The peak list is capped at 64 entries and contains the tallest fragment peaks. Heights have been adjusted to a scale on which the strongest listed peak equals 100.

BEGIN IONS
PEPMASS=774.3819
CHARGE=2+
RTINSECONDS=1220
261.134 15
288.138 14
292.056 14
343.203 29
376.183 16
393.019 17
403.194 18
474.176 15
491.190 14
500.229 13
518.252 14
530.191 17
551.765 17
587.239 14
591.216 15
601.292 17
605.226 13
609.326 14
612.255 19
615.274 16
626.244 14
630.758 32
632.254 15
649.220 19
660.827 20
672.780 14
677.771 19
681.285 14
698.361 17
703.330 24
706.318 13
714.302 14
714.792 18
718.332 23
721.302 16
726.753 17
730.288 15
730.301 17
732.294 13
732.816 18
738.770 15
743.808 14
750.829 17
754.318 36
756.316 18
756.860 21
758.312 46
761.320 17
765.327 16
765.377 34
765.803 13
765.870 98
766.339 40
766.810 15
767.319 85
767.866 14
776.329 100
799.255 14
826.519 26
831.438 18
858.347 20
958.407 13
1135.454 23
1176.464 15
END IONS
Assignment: no confident match
Measured neutral mass: 1546.749 Da

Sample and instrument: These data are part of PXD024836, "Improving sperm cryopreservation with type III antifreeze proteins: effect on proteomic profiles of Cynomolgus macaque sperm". Experimental condition: organism: Macaca fascicularis; material: sperm. Enzyme: trypsin. The measurements were made on timsTOF Pro.